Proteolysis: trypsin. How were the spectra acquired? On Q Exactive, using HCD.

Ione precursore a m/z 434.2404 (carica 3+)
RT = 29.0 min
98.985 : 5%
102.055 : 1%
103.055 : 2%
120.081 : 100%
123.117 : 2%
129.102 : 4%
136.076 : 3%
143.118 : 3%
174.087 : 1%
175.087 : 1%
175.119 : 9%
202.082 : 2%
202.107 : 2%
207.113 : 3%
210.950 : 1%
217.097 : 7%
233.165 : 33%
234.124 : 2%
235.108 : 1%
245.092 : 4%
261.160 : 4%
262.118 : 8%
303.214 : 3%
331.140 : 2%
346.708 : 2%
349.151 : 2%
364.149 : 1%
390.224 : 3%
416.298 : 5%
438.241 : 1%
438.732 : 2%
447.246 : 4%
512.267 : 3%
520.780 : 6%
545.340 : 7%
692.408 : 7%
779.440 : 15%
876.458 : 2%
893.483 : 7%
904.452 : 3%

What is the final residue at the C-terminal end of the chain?
Residue: arginine (R).

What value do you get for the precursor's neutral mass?
Computed: 1299.699 Da. Method: (m/z − 1.00728) × 3.

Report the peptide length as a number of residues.
The peptide is 10 residues long.

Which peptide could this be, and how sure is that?
FIFNSFEIKR
Estimated confidence: 0.99
Other candidates: none close

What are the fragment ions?
120.081 immonium F; 233.165 a2; 779.440 y6; 175.119 y1; 262.118 int(FN); 545.340 y4; 893.483 y7; 217.097 int(SF-H2O); 692.408 y5; 520.780 y8(2+); 416.298 y3; 447.246 y7(2+); 261.160 b2; 512.267 y8-NH3(2+); 207.113 int(SF-CO); 390.224 y6(2+); 303.214 y2; 349.151 int(FNS); 234.124 int(FN-CO); 346.708 y5(2+); 438.732 y7-NH3(2+); 876.458 y7-NH3; 202.082 int(NS); 331.140 int(FNS-H2O); 102.055 immonium E; 174.087 int(NS-CO); 438.241 y7-H2O(2+); 235.108 int(SF); 364.149 int(SFE)